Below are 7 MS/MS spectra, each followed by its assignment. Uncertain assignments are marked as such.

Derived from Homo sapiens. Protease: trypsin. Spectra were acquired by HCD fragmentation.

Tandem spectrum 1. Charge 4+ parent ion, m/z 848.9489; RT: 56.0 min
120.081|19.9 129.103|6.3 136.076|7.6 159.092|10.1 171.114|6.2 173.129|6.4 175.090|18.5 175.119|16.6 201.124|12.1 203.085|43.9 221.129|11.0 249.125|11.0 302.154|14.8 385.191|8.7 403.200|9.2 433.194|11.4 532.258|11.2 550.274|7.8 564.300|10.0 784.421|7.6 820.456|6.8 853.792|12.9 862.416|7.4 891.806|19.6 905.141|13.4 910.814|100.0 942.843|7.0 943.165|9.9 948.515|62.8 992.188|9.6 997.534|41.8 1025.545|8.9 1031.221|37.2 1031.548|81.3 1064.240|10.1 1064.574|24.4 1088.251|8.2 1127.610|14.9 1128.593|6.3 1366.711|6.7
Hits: {"MAVTFIGNSTAIQELFKRISEQFTAMFRR": "90%"}
Modified residues: none | Intensity explained: 81% | Residues the ladder does not order: M1-A2, S9-T24, A25-R28
Peaks accounted for:
120.081|19.9[imm. F] 129.103|6.3[n/a] 136.076|7.6[n/a] 159.092|10.1[n/a] 171.114|6.2[int AV] 173.129|6.4[int VT-CO] 175.090|18.5[a2] 175.119|16.6[y1] 201.124|12.1[int VT] 203.085|43.9[b2] 221.129|11.0[int TF-CO] 249.125|11.0[int TF] 302.154|14.8[b3] 385.191|8.7[b4-H2O] 403.200|9.2[b4] 433.194|11.4[n/a] 532.258|11.2[b5-H2O] 550.274|7.8[b5] 564.300|10.0[n/a] 784.421|7.6[n/a] 820.456|6.8[n/a] 853.792|12.9[y21^3] 862.416|7.4[n/a] 891.806|19.6[y22^3] 905.141|13.4[b24^3] 910.814|100.0[y23^3] 942.843|7.0[n/a] 943.165|9.9[n/a] 948.515|62.8[y24^3] 992.188|9.6[n/a] 997.534|41.8[y25^3] 1025.545|8.9[n/a] 1031.221|37.2[y26^3] 1031.548|81.3[y26^3 13C] 1064.240|10.1[y27^3] 1064.574|24.4[y27^3 13C] 1088.251|8.2[n/a] 1127.610|14.9[n/a] 1128.593|6.3[n/a] 1366.711|6.7[n/a]

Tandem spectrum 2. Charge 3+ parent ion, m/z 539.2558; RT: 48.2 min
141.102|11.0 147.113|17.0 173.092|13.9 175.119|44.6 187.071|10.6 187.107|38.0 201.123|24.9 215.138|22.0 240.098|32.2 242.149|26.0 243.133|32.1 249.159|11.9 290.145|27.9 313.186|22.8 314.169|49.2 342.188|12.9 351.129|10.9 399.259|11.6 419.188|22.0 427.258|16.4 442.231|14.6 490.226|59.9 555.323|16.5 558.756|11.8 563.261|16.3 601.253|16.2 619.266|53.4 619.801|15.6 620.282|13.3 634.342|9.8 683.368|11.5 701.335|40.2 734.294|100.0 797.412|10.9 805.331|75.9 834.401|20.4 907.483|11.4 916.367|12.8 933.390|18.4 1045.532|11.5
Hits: {"IQ[Deamidated]ALQQQADEAEDR": "90%", "IQALQ[Deamidated]QQADEAEDR": "5%"}
The fragments leave the site open.
Modified residues: deamidation on Q2 | Intensity explained: 65% | Residues the ladder does not order: I1-Q2
Peaks accounted for for the first candidate:
141.102|11.0[n/a] 147.113|17.0[n/a] 173.092|13.9[n/a] 175.119|44.6[y1] 187.071|10.6[int AD] 187.107|38.0[n/a] 201.123|24.9[n/a] 215.138|22.0[a2] 240.098|32.2[n/a] 242.149|26.0[int LQ] 243.133|32.1[b2] 249.159|11.9[n/a] 290.145|27.9[y2] 313.186|22.8[int ALQ] 314.169|49.2[b3] 342.188|12.9[n/a] 351.129|10.9[n/a] 399.259|11.6[a4] 419.188|22.0[y3] 427.258|16.4[b4] 442.231|14.6[int Q[Deamidated]ALQ] 490.226|59.9[y4] 555.323|16.5[n/a] 558.756|11.8[n/a] 563.261|16.3[n/a] 601.253|16.2[y5-H2O] 619.266|53.4[y5] 619.801|15.6[n/a] 620.282|13.3[n/a] 634.342|9.8[n/a] 683.368|11.5[b6] 701.335|40.2[n/a] 734.294|100.0[y6] 797.412|10.9[n/a] 805.331|75.9[y7] 834.401|20.4[n/a] 907.483|11.4[n/a] 916.367|12.8[y8-NH3] 933.390|18.4[y8] 1045.532|11.5[n/a]

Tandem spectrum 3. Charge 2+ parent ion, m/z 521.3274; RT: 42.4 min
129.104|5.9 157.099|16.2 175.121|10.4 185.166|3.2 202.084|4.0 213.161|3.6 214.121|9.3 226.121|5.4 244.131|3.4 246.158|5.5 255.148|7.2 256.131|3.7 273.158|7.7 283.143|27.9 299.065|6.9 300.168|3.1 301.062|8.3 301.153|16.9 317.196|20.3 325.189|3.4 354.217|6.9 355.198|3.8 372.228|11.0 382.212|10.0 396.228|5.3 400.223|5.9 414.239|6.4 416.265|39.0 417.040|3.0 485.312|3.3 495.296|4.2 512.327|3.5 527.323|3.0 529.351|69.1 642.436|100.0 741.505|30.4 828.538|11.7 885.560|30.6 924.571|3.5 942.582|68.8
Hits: {"VGGSVLLVAAR": "99%"}
Modified residues: none | Intensity explained: 90% | Residues the ladder does not order: none
Peaks accounted for:
129.104|5.9[a2] 157.099|16.2[b2] 175.121|10.4[y1] 185.166|3.2[int VL-CO] 202.084|4.0[int GGS] 213.161|3.6[int VL] 214.121|9.3[b3] 226.121|5.4[int GSV-H2O] 244.131|3.4[int GSV] 246.158|5.5[y2] 255.148|7.2[n/a] 256.131|3.7[n/a] 273.158|7.7[a4] 283.143|27.9[b4-H2O] 299.065|6.9[n/a] 300.168|3.1[y3-NH3] 301.062|8.3[n/a] 301.153|16.9[b4] 317.196|20.3[y3] 325.189|3.4[n/a] 354.217|6.9[n/a] 355.198|3.8[n/a] 372.228|11.0[a5] 382.212|10.0[b5-H2O] 396.228|5.3[n/a] 400.223|5.9[b5] 414.239|6.4[n/a] 416.265|39.0[y4] 417.040|3.0[n/a] 485.312|3.3[n/a] 495.296|4.2[b6-H2O] 512.327|3.5[parent-H2O^2] 527.323|3.0[n/a] 529.351|69.1[y5] 642.436|100.0[y6] 741.505|30.4[y7] 828.538|11.7[y8] 885.560|30.6[y9] 924.571|3.5[y10-H2O] 942.582|68.8[y10]

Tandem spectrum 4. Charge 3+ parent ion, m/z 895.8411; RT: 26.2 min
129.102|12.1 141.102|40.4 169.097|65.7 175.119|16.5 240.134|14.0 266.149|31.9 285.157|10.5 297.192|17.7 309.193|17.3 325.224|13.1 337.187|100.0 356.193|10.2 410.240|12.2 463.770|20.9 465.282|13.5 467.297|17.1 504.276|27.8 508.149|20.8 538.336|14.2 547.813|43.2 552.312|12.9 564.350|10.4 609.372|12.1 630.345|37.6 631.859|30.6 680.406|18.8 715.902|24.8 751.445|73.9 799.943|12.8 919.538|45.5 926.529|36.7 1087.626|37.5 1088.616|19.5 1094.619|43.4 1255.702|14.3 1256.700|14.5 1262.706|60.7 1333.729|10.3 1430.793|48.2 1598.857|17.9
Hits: {"KPVAAAAAAPAPAPAPAPAPAPAKPKEEK": "99%"}
Modified residues: none | Intensity explained: 86% | Residues the ladder does not order: K1-V3, P10-A11, P12-A13, P14-A15, P18-A19, P20-A21, P22-K24, P25-K29
Peaks accounted for:
129.102|12.1[y1-H2O] 141.102|40.4[int AP-CO] 169.097|65.7[int AP] 175.119|16.5[n/a] 240.134|14.0[int AAP] 266.149|31.9[int PAP] 285.157|10.5[int AAAA] 297.192|17.7[int PAK] 309.193|17.3[n/a] 325.224|13.1[b3] 337.187|100.0[int APAP] 356.193|10.2[n/a] 410.240|12.2[int PVAAA] 463.770|20.9[y8^2] 465.282|13.5[int PAPAK] 467.297|17.1[b5] 504.276|27.8[n/a] 508.149|20.8[n/a] 538.336|14.2[b6] 547.813|43.2[y10^2] 552.312|12.9[n/a] 564.350|10.4[n/a] 609.372|12.1[b7] 630.345|37.6[y5] 631.859|30.6[y12^2] 680.406|18.8[b8] 715.902|24.8[y14^2] 751.445|73.9[b9] 799.943|12.8[y16^2] 919.538|45.5[b11] 926.529|36.7[y8] 1087.626|37.5[b13] 1088.616|19.5[n/a] 1094.619|43.4[y10] 1255.702|14.3[b15] 1256.700|14.5[b15 13C] 1262.706|60.7[y12] 1333.729|10.3[y13] 1430.793|48.2[y14] 1598.857|17.9[n/a]

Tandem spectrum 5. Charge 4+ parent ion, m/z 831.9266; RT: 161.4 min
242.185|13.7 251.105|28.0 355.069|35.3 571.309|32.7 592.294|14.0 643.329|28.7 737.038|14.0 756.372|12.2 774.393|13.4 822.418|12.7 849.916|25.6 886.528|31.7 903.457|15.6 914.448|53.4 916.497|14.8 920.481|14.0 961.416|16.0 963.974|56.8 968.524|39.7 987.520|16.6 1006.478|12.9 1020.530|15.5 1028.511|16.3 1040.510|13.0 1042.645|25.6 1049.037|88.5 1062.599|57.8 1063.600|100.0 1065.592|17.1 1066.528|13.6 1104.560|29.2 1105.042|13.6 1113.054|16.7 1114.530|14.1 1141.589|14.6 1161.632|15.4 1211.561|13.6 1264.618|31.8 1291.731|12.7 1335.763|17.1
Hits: {"LKLEAELGN[Deamidated]MQGLVEDFKNKYEDEINKR": "65%", "LKLEAELGNMQ[Deamidated]GLVEDFKNKYEDEINKR": "20%"}
The fragments leave the site open.
Peaks accounted for for the first candidate:
242.185|13.7[b2] 251.105|28.0[n/a] 355.069|35.3[n/a] 571.309|32.7[n/a] 592.294|14.0[n/a] 643.329|28.7[b12^2] 737.038|14.0[n/a] 756.372|12.2[n/a] 774.393|13.4[n/a] 822.418|12.7[n/a] 849.916|25.6[y13^2] 886.528|31.7[n/a] 903.457|15.6[y7] 914.448|53.4[y14^2] 916.497|14.8[n/a] 920.481|14.0[n/a] 961.416|16.0[n/a] 963.974|56.8[y15^2] 968.524|39.7[n/a] 987.520|16.6[n/a] 1006.478|12.9[n/a] 1020.530|15.5[y16^2] 1028.511|16.3[y26^3] 1040.510|13.0[y17-NH3^2] 1042.645|25.6[n/a] 1049.037|88.5[y17^2] 1062.599|57.8[n/a] 1063.600|100.0[n/a] 1065.592|17.1[n/a] 1066.528|13.6[y8] 1104.560|29.2[y18-NH3^2] 1105.042|13.6[n/a] 1113.054|16.7[y18^2] 1114.530|14.1[n/a] 1141.589|14.6[n/a] 1161.632|15.4[n/a] 1211.561|13.6[n/a] 1264.618|31.8[y21^2] 1291.731|12.7[n/a] 1335.763|17.1[n/a]

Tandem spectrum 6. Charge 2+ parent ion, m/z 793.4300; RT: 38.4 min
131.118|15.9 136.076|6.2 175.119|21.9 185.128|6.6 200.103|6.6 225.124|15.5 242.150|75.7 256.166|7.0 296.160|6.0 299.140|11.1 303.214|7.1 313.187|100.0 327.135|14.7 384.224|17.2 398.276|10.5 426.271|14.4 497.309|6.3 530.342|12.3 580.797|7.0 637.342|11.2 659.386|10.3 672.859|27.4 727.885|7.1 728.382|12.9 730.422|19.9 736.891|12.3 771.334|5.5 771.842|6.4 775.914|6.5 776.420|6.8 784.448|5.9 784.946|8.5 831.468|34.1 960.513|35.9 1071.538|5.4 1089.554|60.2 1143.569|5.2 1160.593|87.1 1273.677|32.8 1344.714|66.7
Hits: {"IQALAEETAQ[Deamidated]NLKR": "98%"}
Modified residues: deamidation on Q10 | Intensity explained: 89% | Residues the ladder does not order: N11-L12
Peaks accounted for:
131.118|15.9[n/a] 136.076|6.2[n/a] 175.119|21.9[y1] 185.128|6.6[int AL] 200.103|6.6[int QA] 225.124|15.5[b2-NH3] 242.150|75.7[b2] 256.166|7.0[int ALA] 296.160|6.0[b3-NH3] 299.140|11.1[n/a] 303.214|7.1[y2] 313.187|100.0[b3] 327.135|14.7[n/a] 384.224|17.2[int QALA] 398.276|10.5[a4] 426.271|14.4[b4] 497.309|6.3[b5] 530.342|12.3[y4] 580.797|7.0[y10^2] 637.342|11.2[y11^2] 659.386|10.3[y5] 672.859|27.4[y12^2] 727.885|7.1[y13-H2O^2] 728.382|12.9[y13-NH3^2] 730.422|19.9[y6] 736.891|12.3[y13^2] 771.334|5.5[n/a] 771.842|6.4[n/a] 775.914|6.5[n/a] 776.420|6.8[n/a] 784.448|5.9[n/a] 784.946|8.5[n/a] 831.468|34.1[y7] 960.513|35.9[y8] 1071.538|5.4[y9-H2O] 1089.554|60.2[y9] 1143.569|5.2[y10-NH3] 1160.593|87.1[y10] 1273.677|32.8[y11] 1344.714|66.7[y12]

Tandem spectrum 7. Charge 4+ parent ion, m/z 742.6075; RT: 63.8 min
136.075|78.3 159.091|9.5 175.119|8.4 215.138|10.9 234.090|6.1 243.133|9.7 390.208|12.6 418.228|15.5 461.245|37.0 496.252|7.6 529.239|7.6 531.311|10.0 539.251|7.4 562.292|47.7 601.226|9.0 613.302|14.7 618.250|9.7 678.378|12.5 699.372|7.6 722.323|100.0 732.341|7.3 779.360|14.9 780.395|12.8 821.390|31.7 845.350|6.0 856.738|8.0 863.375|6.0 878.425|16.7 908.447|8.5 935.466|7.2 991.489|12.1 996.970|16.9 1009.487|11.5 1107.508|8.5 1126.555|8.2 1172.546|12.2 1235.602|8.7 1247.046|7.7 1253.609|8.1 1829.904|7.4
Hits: {"LENNM[Oxidation]LMLPSVRPQDAGTYVC[Carbamidomethyl]TATNR": "90%"}
Modified residues: oxidation on M5 and carbamidomethylation on C21 | Intensity explained: 59% | Residues the ladder does not order: L1-E2, N3-M5, L6-L8, P9-Y19, T24-N25
Peaks accounted for:
136.075|78.3[imm. Y] 159.091|9.5[n/a] 175.119|8.4[y1] 215.138|10.9[a2] 234.090|6.1[n/a] 243.133|9.7[b2] 390.208|12.6[y3] 418.228|15.5[n/a] 461.245|37.0[y4] 496.252|7.6[n/a] 529.239|7.6[n/a] 531.311|10.0[n/a] 539.251|7.4[n/a] 562.292|47.7[y5] 601.226|9.0[b5-NH3] 613.302|14.7[n/a] 618.250|9.7[b5] 678.378|12.5[n/a] 699.372|7.6[n/a] 722.323|100.0[y6] 732.341|7.3[n/a] 779.360|14.9[n/a] 780.395|12.8[n/a] 821.390|31.7[y7] 845.350|6.0[b7-NH3] 856.738|8.0[n/a] 863.375|6.0[n/a] 878.425|16.7[n/a] 908.447|8.5[n/a] 935.466|7.2[n/a] 991.489|12.1[n/a] 996.970|16.9[y18^2] 1009.487|11.5[n/a] 1107.508|8.5[n/a] 1126.555|8.2[n/a] 1172.546|12.2[n/a] 1235.602|8.7[n/a] 1247.046|7.7[n/a] 1253.609|8.1[n/a] 1829.904|7.4[n/a]